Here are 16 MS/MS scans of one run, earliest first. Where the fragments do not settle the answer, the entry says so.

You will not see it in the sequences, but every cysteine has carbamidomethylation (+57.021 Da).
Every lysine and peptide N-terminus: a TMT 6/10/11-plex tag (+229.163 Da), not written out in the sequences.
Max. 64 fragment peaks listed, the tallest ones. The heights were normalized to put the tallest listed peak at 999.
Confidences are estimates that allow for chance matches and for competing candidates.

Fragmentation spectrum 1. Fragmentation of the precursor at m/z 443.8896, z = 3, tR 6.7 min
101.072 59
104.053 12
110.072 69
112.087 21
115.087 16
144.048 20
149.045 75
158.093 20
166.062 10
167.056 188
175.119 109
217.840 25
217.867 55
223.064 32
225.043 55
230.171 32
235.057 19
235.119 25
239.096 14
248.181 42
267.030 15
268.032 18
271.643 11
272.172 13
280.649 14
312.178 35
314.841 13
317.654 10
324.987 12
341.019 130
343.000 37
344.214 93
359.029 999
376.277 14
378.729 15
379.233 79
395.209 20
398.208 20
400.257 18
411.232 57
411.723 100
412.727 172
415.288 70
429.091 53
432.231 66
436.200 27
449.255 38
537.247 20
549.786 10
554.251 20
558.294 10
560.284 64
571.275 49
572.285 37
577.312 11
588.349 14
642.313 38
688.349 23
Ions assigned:
| m/z | ion |
|---|---|
| 175.12 | y1 +R |
| 312.18 | y2 +H |
| 571.28 | y4 +QM |
| 642.31 | y5 +A |
| 432.23 | b2 +SD |
| 560.28 | b3 +Q |
| 688.35 | b4 +Q |
| 158.09 | y1-NH3 |
| 554.25 | y4-NH3 |
| 101.07 | imm(Q) |
| 104.05 | imm(M) |
| 110.07 | imm(H) |
| 112.09 | imm(R-NH3) |
| 230.17 | intact tag |
Sequence: SDQQAQMHR (0.99)
Modifications: only the fixed ones | Monoisotopic mass: 1328.6458 Da | Mass error: +0.9 ppm | Cleavages seen: 6 of 8 | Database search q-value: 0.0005

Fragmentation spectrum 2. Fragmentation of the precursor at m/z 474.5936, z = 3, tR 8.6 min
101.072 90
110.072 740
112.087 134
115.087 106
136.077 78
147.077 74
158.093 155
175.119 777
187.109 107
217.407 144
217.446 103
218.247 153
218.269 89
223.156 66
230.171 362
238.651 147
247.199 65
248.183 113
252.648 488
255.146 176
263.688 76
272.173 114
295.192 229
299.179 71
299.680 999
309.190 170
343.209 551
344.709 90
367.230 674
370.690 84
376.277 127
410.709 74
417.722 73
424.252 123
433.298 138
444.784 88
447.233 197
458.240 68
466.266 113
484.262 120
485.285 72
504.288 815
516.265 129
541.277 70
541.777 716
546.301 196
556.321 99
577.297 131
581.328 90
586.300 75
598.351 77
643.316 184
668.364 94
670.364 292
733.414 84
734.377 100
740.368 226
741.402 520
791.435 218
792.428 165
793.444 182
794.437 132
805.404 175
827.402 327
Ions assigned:
| m/z | ion |
|---|---|
| 175.12 | y1 +R |
| 805.40 | y7 |
| 367.23 | b1 +H |
| 504.29 | b2 +H |
| 252.65 | b2++ |
| 309.19 | b3++ +I |
| 344.71 | b4++ +A |
| 158.09 | y1-NH3 |
| 485.29 | y4-CH4SO |
| 556.32 | y5-CH4SO |
| 670.36 | y6-CH4SO |
| 741.40 | y7-CH4SO |
| 110.07 | imm(H) |
| 112.09 | imm(R-NH3) |
| 230.17 | intact tag |
Sequence: HHIANANLM[Oxidation]R (0.95)
Modifications: oxidation on M9 | Monoisotopic mass: 1420.7560 Da | Mass error: +2.1 ppm | Cleavages seen: 5 of 9 | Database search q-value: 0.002 | Protein match: Deoxyhypusine synthase (Dhps, Q6AY53) | Location: 288-297 | Species: Rattus norvegicus

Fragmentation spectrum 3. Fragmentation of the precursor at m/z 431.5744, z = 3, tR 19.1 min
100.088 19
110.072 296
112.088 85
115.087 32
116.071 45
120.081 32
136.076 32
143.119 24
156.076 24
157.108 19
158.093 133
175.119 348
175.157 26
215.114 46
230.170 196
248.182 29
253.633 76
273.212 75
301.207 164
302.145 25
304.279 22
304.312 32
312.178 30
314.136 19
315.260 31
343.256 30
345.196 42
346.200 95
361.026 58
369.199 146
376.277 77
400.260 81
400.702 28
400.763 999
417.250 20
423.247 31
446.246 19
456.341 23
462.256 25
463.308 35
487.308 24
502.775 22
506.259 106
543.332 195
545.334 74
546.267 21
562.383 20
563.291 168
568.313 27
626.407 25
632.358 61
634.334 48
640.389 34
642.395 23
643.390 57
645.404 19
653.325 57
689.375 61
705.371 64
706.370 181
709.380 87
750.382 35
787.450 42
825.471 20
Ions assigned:
| m/z | ion |
|---|---|
| 175.12 | y1 +R |
| 312.18 | y2 +H |
| 369.20 | y3 +G |
| 506.26 | y4 +H |
| 253.63 | y4++ |
| 653.33 | y5 +F |
| 750.38 | y6 +P |
| 301.21 | b1 +A |
| 543.33 | b3 +EL |
| 640.39 | b4 +P |
| 787.45 | b5 +F |
| 157.11 | y1-H2O |
| 158.09 | y1-NH3 |
| 273.21 | a1 |
| 110.07 | imm(H) |
| 112.09 | imm(R-NH3) |
| 120.08 | imm(F) |
| 230.17 | intact tag |
Sequence: AELPFHGHR (0.99)
Modifications: only the fixed ones | Monoisotopic mass: 1291.6988 Da | Mass error: +2.0 ppm | Cleavages seen: 7 of 8 | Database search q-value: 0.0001 | Protein match: Haloacid dehalogenase-like hydrolase domain-containing 5 (Hdhd5, A0A8I6A520) | Location: 379-387 | Species: Rattus norvegicus

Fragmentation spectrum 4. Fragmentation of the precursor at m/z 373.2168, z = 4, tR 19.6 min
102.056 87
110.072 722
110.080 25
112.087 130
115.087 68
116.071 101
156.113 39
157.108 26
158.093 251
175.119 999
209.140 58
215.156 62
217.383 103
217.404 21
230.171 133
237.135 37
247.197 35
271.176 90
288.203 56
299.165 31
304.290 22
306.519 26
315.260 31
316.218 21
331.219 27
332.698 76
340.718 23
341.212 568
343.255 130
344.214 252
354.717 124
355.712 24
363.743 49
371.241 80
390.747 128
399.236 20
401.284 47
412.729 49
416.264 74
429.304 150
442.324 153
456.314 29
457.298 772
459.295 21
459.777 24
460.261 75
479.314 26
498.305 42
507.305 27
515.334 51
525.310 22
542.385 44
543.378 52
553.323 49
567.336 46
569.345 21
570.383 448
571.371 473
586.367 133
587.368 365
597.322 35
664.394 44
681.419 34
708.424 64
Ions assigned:
| m/z | ion |
|---|---|
| 175.12 | y1 +R |
| 288.20 | y2 +L |
| 416.26 | y3 +Q |
| 553.32 | y4 +H |
| 331.22 | b1 +T |
| 460.26 | b2 +E |
| 597.32 | b3 +H |
| 299.17 | b3++ |
| 355.71 | b4++ +I |
| 412.73 | b5++ +N |
| 157.11 | y1-H2O |
| 158.09 | y1-NH3 |
| 271.18 | y2-NH3 |
| 399.24 | y3-NH3 |
| 102.06 | imm(E) |
| 110.07 | imm(H) |
| 112.09 | imm(R-NH3) |
| 230.17 | intact tag |
Sequence: TEHINIHQLR (0.99)
Modifications: only the fixed ones | Monoisotopic mass: 1488.8364 Da | Mass error: +1.1 ppm | Cleavages seen: 9 of 9 | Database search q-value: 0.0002 | Protein match: Hematopoietic lineage cell-specific protein (Hcls1, Q68FX4) | Location: 49-58 | Species: Rattus norvegicus

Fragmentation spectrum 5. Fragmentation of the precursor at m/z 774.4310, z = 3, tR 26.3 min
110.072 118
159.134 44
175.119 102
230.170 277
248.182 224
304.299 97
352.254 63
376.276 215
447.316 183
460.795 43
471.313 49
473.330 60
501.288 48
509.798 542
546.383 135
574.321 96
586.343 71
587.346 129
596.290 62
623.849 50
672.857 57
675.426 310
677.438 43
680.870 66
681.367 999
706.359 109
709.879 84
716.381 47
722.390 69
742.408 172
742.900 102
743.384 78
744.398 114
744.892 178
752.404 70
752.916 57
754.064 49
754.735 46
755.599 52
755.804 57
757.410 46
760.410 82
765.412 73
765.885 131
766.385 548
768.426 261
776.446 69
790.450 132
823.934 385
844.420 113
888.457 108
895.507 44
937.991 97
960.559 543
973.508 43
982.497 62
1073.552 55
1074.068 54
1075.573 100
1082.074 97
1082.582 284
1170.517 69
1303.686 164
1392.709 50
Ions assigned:
| m/z | ion |
|---|---|
| 376.28 | y1 +K |
| 447.32 | y2 +A |
| 546.38 | y3 +V |
| 675.43 | y4 +E |
| 790.45 | y5 +D |
| 960.56 | y7 +GI |
| 1303.69 | y10 +EVD |
| 509.80 | b4++ |
| 574.32 | b5++ +E |
| 623.85 | b6++ +V |
| 681.37 | b7++ +D |
| 709.88 | b8++ +G |
| 823.93 | b10++ +ID |
| 888.46 | b11++ +E |
| 937.99 | b12++ +V |
| 973.51 | b13++ +A |
| 501.29 | b4-NH3++ |
| 672.86 | b7-NH3++ |
| 757.41 | b9-H2O++ |
| 768.43 | prec-H2O+++ |
| 230.17 | intact tag |
Sequence: RKCDEVDGIDEVAK (0.99)
Modifications: only the fixed ones | Monoisotopic mass: 2320.2665 Da | Mass error: +2.0 ppm | Cleavages seen: 10 of 13 | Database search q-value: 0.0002 | Protein match: Poly [ADP-ribose] polymerase 1 (Parp1, P27008) | Location: 208-221 | Species: Rattus norvegicus

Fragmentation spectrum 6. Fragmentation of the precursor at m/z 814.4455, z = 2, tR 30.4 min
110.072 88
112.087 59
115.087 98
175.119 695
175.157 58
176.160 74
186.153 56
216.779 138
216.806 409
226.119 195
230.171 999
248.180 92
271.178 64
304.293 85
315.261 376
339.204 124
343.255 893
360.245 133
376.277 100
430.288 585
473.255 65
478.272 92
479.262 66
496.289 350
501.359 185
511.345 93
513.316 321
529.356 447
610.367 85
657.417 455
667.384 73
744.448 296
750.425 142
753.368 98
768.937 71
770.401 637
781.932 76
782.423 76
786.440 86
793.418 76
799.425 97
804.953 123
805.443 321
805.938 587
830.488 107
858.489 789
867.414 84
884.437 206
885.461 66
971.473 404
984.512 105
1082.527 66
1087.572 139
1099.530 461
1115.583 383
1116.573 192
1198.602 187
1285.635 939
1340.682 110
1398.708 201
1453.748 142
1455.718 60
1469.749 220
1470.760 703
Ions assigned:
| m/z | ion |
|---|---|
| 175.12 | y1 +R |
| 513.32 | y4 +PQL |
| 770.40 | y6 +PC |
| 884.44 | y7 +N |
| 971.47 | y8 +S |
| 1099.53 | y9 +Q |
| 1198.60 | y10 +V |
| 1285.64 | y11 +S |
| 343.26 | b1 +L |
| 430.29 | b2 +S |
| 529.36 | b3 +V |
| 657.42 | b4 +Q |
| 744.45 | b5 +S |
| 858.49 | b6 +N |
| 1115.58 | b8 +PC |
| 1340.68 | b10 +PQ |
| 271.18 | y2-NH3 |
| 496.29 | y4-NH3 |
| 753.37 | y6-NH3 |
| 867.41 | y7-NH3 |
| 511.35 | b3-H2O |
| 315.26 | a1 |
| 501.36 | a3 |
| 1087.57 | a8 |
| 805.44 | prec-H2O++ |
| 805.94 | prec-NH3++ |
| 226.12 | internal-PQ |
| 339.20 | internal-PQL |
| 112.09 | imm(R-NH3) |
| 230.17 | intact tag |
Sequence: LSVQSNPCPQLR (0.99)
Modifications: only the fixed ones | Monoisotopic mass: 1626.8715 Da | Mass error: +3.1 ppm | Cleavages seen: 9 of 11 | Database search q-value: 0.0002

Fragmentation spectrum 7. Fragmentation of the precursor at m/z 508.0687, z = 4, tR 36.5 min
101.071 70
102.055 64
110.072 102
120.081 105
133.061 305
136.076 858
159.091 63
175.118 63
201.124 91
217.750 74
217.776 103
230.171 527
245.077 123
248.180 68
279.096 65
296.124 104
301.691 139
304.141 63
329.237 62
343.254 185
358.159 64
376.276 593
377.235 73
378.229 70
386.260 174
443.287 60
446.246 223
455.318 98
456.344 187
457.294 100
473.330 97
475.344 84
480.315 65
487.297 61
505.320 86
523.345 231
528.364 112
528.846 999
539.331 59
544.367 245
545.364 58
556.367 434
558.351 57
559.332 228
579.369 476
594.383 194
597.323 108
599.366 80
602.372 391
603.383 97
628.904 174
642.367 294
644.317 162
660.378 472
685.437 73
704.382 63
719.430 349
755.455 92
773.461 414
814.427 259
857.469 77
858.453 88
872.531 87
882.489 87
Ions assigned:
| m/z | ion |
|---|---|
| 376.28 | y1 +K |
| 505.32 | y2 +E |
| 602.37 | y3 +P |
| 301.69 | y3++ |
| 480.32 | y4++ +K |
| 528.85 | y5++ +P |
| 579.37 | y6++ +T |
| 628.90 | y7++ +V |
| 446.25 | b2 +SE |
| 559.33 | b3 +I |
| 660.38 | b4 +T |
| 773.46 | b5 +L |
| 872.53 | b6 +V |
| 642.37 | b4-H2O |
| 755.46 | b5-H2O |
| 201.12 | internal-VT |
| 455.32 | internal-PK |
| 556.37 | internal-TPK |
| 102.06 | imm(E) |
| 230.17 | intact tag |
Sequence: SEITLVTPKPEK (0.99)
Modifications: only the fixed ones | Monoisotopic mass: 2028.2439 Da | Mass error: +0.9 ppm | Cleavages seen: 10 of 11 | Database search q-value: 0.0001 | Protein match: Coatomer subunit gamma-2 (Copg2, D4ABY2) | Location: 590-601 | Species: Rattus norvegicus

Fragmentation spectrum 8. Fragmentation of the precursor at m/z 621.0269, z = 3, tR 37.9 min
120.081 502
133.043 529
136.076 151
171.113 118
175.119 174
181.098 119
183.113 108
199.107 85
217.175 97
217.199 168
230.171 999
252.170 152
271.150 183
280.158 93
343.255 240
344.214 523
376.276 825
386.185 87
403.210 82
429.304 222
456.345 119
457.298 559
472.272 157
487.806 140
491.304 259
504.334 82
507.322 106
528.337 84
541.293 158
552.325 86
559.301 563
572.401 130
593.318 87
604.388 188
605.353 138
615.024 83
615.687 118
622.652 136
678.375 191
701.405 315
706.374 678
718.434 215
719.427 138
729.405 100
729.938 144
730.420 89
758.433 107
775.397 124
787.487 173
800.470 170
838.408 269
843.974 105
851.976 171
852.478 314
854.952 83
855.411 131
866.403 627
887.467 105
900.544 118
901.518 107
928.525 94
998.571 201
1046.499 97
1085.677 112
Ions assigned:
| m/z | ion |
|---|---|
| 175.12 | y1 +R |
| 403.21 | y3 +PM |
| 487.81 | y6++ +LTK |
| 552.33 | y7++ +E |
| 344.21 | b1 +N |
| 528.34 | b3 +AL |
| 758.43 | b5 +TE |
| 887.47 | b6 +E |
| 729.94 | b9++ +LTK |
| 843.97 | b11++ +PM |
| 386.19 | y3-NH3 |
| 615.02 | prec-H2O+++ |
| 230.17 | intact tag |
Sequence: NALTEELTKPMR (0.85); or something unlisted (0.15)
Modifications: only the fixed ones | Monoisotopic mass: 1860.0545 Da | Mass error: +2.4 ppm | Cleavages seen: 6 of 11 | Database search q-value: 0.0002 | Protein match: Dehydrogenase/reductase 7 (Dhrs7, D4A0T8) | Location: 244-255 | Species: Rattus norvegicus

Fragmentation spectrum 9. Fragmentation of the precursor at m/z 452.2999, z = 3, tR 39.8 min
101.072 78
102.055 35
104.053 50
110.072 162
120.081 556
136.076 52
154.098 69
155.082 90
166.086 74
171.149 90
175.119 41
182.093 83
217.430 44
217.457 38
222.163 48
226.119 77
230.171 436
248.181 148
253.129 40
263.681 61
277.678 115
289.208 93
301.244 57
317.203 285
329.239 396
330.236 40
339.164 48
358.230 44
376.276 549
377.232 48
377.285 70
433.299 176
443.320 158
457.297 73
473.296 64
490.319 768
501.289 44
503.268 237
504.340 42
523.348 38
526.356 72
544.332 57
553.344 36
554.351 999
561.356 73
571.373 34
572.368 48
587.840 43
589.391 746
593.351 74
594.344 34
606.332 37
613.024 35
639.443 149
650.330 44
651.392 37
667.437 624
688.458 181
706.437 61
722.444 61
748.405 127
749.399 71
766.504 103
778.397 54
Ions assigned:
| m/z | ion |
|---|---|
| 376.28 | y1 +K |
| 490.32 | y2 +N |
| 589.39 | y3 +V |
| 688.46 | y4 +V |
| 329.24 | b1 +V |
| 554.35 | b3 +PQ |
| 667.44 | b4 +I |
| 766.50 | b5 +V |
| 473.30 | y2-NH3 |
| 572.37 | y3-NH3 |
| 301.24 | a1 |
| 526.36 | a3 |
| 639.44 | a4 |
| 226.12 | internal-PQ |
| 101.07 | imm(Q) |
| 230.17 | intact tag |
Sequence: VPQIVVNK (0.99)
Modifications: only the fixed ones | Monoisotopic mass: 1353.8750 Da | Mass error: +2.1 ppm | Cleavages seen: 6 of 7 | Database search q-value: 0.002

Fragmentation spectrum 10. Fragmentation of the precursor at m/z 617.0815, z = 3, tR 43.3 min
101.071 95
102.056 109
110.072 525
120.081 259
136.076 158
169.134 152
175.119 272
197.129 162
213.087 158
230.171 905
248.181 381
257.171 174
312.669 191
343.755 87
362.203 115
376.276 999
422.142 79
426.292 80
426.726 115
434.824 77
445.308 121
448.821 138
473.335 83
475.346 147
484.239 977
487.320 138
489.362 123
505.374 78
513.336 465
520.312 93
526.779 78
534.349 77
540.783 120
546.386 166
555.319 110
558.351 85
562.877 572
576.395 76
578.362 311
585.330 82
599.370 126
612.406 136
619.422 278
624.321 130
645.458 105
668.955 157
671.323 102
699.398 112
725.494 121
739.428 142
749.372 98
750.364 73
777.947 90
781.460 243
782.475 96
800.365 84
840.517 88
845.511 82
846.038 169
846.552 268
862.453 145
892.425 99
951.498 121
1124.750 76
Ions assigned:
| m/z | ion |
|---|---|
| 376.28 | y1 +K |
| 513.34 | y2 +H |
| 257.17 | y2++ |
| 612.41 | y3 +V |
| 725.49 | y4 +L |
| 840.52 | y5 +D |
| 343.76 | b2++ +VK |
| 448.82 | b4++ +PI |
| 1124.75 | b6 +ID |
| 562.88 | b6++ |
| 619.42 | b7++ +L |
| 668.96 | b8++ +V |
| 110.07 | imm(H) |
| 230.17 | intact tag |
Sequence: VKPIIDLVHK (0.99)
Modifications: only the fixed ones | Monoisotopic mass: 1848.2169 Da | Mass error: +3.1 ppm | Cleavages seen: 7 of 9 | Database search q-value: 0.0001 | Protein match: Nucleoporin NUP188 (Nup188, F1LRC6) | Location: 565-574 | Species: Rattus norvegicus

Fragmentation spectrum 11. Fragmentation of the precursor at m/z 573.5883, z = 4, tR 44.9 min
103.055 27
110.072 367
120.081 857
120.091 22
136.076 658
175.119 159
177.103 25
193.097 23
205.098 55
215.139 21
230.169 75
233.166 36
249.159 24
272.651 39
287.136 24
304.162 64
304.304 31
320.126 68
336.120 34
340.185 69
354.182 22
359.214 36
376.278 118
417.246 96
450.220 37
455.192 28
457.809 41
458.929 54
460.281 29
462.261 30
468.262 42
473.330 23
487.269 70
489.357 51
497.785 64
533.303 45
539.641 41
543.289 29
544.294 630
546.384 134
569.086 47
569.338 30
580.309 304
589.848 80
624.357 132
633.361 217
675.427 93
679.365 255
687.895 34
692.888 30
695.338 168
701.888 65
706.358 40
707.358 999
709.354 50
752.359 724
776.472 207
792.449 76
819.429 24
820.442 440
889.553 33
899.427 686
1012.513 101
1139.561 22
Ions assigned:
| m/z | ion |
|---|---|
| 376.28 | y1 +K |
| 489.36 | y2 +L |
| 546.38 | y3 +G |
| 675.43 | y4 +E |
| 776.47 | y5 +T |
| 889.55 | y6 +L |
| 497.79 | b4++ |
| 533.30 | b5++ +A |
| 589.85 | b6++ +I |
| 633.36 | b7++ +S |
| 701.89 | b8++ +H |
| 468.26 | b8+++ |
| 539.64 | b10+++ +LT |
| 624.36 | b7-H2O++ |
| 692.89 | b8-H2O++ |
| 569.09 | prec-H2O++++ |
| 569.34 | prec-NH3++++ |
| 110.07 | imm(H) |
| 136.08 | imm(Y) |
| 230.17 | intact tag |
Sequence: KYEDAISHLTEGLK (0.99)
Modifications: only the fixed ones | Monoisotopic mass: 2290.3141 Da | Mass error: +4.3 ppm | Cleavages seen: 10 of 13 | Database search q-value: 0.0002

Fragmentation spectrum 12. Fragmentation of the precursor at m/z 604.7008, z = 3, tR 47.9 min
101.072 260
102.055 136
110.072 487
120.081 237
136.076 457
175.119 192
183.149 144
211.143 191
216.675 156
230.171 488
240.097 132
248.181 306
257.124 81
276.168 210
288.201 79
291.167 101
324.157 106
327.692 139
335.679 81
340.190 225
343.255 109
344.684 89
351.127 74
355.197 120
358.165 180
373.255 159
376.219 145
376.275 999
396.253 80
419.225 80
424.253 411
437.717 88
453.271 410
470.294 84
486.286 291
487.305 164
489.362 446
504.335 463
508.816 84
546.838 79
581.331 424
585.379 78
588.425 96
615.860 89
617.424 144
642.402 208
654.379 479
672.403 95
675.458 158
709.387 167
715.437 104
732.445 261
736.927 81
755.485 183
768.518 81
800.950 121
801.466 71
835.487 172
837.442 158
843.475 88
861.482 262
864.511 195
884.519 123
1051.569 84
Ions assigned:
| m/z | ion |
|---|---|
| 376.28 | y1 +K |
| 489.36 | y2 +L |
| 588.43 | y3 +V |
| 675.46 | y4 +S |
| 835.49 | y5 +C |
| 486.29 | b3 +GAQ |
| 654.38 | b5 +PA |
| 864.51 | b7 +PL |
| 101.07 | imm(Q) |
| 230.17 | intact tag |
Sequence: GAQPAPLLCSVLK (0.99)
Modifications: only the fixed ones | Monoisotopic mass: 1811.0745 Da | Mass error: +3.4 ppm | Cleavages seen: 8 of 12 | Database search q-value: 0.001 | Protein match: Leucine-rich repeat-containing protein 41 (Lrrc41, Q5M9H1) | Location: 595-607 | Species: Rattus norvegicus

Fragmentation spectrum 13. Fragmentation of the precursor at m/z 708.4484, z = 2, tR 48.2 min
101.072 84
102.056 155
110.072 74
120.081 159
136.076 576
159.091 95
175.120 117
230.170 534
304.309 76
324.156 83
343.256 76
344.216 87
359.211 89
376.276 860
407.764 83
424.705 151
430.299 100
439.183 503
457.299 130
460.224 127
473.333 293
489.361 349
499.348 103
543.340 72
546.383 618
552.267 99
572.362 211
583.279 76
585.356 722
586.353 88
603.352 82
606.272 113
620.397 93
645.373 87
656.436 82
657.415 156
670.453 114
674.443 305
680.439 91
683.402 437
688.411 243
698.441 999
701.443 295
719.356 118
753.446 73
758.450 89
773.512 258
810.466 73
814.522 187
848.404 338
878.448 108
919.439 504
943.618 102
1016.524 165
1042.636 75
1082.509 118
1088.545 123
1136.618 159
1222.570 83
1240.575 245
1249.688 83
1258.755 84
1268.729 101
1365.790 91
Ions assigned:
| m/z | ion |
|---|---|
| 376.28 | y1 +K |
| 359.21 | b1 +E |
| 543.34 | b3 +AI |
| 102.06 | imm(E) |
| 230.17 | intact tag |
Sequence: EAIAALLEK (0.45); or NRQLQGLK picked at isotope +1 (0.30); or something unlisted (0.25)
The evidence is split between these peptides.

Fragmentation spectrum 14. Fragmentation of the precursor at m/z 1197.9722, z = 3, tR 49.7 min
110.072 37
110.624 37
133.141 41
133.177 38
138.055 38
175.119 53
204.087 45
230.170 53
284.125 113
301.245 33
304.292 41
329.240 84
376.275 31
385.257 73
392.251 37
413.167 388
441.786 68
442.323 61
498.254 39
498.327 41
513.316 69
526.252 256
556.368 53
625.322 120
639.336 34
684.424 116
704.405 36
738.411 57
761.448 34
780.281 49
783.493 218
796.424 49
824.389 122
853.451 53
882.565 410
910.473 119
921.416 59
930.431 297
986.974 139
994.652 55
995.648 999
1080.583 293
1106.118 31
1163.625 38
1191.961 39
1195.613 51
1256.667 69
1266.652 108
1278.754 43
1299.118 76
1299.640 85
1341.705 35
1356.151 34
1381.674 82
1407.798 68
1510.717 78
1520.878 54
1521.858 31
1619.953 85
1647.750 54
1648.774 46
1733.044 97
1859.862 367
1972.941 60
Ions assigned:
| m/z | ion |
|---|---|
| 175.12 | y1 +R |
| 385.26 | y3 +PL |
| 513.32 | y4 +Q |
| 796.42 | y7 +PGE |
| 853.45 | y8 +G |
| 910.47 | y9 +G |
| 1080.58 | y11 +GL |
| 1195.61 | y12 +D |
| 1266.65 | y13 +A |
| 1381.67 | y14 +D |
| 1510.72 | y15 +E |
| 1647.75 | y16 +H |
| 824.39 | y16++ |
| 1859.86 | y18 +PD |
| 930.43 | y18++ |
| 1972.94 | y19 +L |
| 986.97 | y19++ |
| 1299.12 | y25++ |
| 329.24 | b1 +V |
| 442.32 | b2 +L |
| 556.37 | b3 +N |
| 684.42 | b4 +Q |
| 783.49 | b5 +V |
| 882.57 | b6 +V |
| 995.65 | b7 +L |
| 1278.75 | b10 +PGE |
| 1407.80 | b11 +E |
| 1520.88 | b12 +L |
| 1619.95 | b13 +V |
| 1733.04 | b14 +L |
| 1106.12 | b18++ |
| 1163.63 | b19++ +D |
| 1256.67 | b21++ +AD |
| 1341.71 | b23++ +GL |
| 625.32 | y5-NH3 |
| 921.42 | y18-H2O++ |
| 301.25 | a1 |
| 1191.96 | prec-H2O+++ |
| 284.13 | internal-PGE |
| 413.17 | internal-PGEE |
| 526.25 | internal-PGEEL |
| 110.07 | imm(H) |
| 230.17 | intact tag |
Sequence: VLNQVVLPGEELVLPDHEDADGLGGPGEQPLR (0.99)
Modifications: only the fixed ones | Monoisotopic mass: 3590.8783 Da | Mass error: +4.6 ppm | Cleavages seen: 24 of 31 | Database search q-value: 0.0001

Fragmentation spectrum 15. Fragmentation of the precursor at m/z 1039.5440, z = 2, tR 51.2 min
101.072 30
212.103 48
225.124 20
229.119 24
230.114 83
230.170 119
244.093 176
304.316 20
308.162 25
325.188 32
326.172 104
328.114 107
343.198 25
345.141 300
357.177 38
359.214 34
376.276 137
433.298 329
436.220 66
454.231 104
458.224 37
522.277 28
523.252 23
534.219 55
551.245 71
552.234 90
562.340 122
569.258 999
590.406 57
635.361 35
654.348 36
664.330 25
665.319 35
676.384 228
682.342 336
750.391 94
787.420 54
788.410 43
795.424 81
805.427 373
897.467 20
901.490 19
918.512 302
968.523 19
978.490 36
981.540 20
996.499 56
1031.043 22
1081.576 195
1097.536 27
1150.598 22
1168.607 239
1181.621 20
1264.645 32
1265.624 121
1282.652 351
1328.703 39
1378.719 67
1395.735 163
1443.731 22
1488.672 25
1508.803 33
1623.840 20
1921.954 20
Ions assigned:
| m/z | ion |
|---|---|
| 376.28 | y1 +K |
| 590.41 | y3 +TL |
| 981.54 | y6 +FED |
| 1181.62 | y8 +AE |
| 1328.70 | y9 +F |
| 1443.73 | y10 +D |
| 359.21 | b1 +E |
| 522.28 | b2 +Y |
| 635.36 | b3 +L |
| 750.39 | b4 +D |
| 897.47 | b5 +F |
| 1097.54 | b7 +AE |
| 1488.67 | b10 +FED |
| 1031.04 | prec-NH3++ |
| 230.17 | intact tag |
Sequence: EYLDFAEFEDTLK (0.90)
Modifications: only the fixed ones | Monoisotopic mass: 2077.0661 Da | Mass error: +3.5 ppm | Cleavages seen: 8 of 12 | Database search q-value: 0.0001

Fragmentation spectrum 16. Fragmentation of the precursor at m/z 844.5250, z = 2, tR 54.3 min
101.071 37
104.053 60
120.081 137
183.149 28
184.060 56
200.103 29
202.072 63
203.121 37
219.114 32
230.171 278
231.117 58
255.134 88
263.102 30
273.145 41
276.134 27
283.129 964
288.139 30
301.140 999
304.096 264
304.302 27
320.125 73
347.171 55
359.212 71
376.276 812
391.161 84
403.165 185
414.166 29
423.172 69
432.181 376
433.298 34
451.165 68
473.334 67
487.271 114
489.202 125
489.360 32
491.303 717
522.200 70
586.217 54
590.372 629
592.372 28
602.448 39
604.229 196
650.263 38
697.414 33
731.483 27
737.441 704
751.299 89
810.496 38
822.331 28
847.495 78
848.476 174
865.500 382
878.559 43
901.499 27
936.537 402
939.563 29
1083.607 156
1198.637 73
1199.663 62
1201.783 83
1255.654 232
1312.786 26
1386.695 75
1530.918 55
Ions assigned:
| m/z | ion |
|---|---|
| 376.28 | y1 +K |
| 489.36 | y2 +L |
| 602.45 | y3 +L |
| 731.48 | y4 +E |
| 878.56 | y5 +F |
| 1201.78 | y8 +PLL |
| 359.21 | b1 +E |
| 487.27 | b2 +Q |
| 697.41 | b4 +PL |
| 810.50 | b5 +L |
| 1312.79 | b9 |
| 939.56 | b6-H2O |
| 101.07 | imm(Q) |
| 120.08 | imm(F) |
| 230.17 | intact tag |
Sequence: EQPLLFELLK (0.90)
Modifications: only the fixed ones | Monoisotopic mass: 1687.0326 Da | Mass error: +1.7 ppm | Cleavages seen: 8 of 9 | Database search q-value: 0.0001 | Protein match: Similar to RIKEN cDNA 1110055N21 (Predicted) (Ints5, A6HZX2) | Location: 853-862 | Species: Rattus norvegicus

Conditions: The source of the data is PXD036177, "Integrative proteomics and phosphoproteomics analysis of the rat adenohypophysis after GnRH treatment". Taxon: Rattus norvegicus. Experimental condition: material: adenohypophysis; multiplexed conditions: negative control and GnRH (gonadorelin) treated. Digestion was done with trypsin. How were the spectra acquired? On Q Exactive HF, using HCD.